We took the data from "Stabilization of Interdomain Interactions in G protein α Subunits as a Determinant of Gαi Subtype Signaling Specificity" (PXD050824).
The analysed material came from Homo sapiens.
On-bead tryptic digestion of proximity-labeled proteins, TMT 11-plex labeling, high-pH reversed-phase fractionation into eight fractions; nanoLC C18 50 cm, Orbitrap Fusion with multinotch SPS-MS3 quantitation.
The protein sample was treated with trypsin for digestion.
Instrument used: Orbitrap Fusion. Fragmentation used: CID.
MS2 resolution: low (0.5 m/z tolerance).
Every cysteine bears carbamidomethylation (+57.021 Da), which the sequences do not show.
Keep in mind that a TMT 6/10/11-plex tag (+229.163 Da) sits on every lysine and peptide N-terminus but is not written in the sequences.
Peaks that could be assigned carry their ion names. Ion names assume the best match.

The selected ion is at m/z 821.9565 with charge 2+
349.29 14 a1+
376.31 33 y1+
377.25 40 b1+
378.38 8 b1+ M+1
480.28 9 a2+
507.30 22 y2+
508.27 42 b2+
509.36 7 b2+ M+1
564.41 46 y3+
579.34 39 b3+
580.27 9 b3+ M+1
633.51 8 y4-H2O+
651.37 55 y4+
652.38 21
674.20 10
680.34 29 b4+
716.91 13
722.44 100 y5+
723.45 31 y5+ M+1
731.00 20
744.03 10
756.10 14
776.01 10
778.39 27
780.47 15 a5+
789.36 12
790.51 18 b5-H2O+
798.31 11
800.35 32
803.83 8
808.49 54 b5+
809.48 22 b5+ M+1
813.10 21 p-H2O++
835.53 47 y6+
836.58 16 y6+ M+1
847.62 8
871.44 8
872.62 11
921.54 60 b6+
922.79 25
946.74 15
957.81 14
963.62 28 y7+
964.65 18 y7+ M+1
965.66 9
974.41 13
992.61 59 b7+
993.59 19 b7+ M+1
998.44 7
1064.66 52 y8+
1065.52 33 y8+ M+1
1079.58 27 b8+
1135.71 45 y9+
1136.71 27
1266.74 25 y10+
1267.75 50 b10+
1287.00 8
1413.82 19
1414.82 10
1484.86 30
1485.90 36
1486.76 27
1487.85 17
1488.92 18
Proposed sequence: FMATQIASGMK (confidence 0.99)
Molecular formula: C67[13C]8H125N15[15N]2O19S2 | Monoisotopic mass: 1641.8988 Da | Precursor error: -0.2 ppm | Explained intensity: 69% | Backbone bonds with an ion: 10 of 10 | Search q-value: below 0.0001 | From protein: Discoidin domain-containing receptor 2 (DDR2, Q16832) | Position in protein: 689-699 | Taxon: Homo sapiens | Measured neutral mass: 1641.898 Da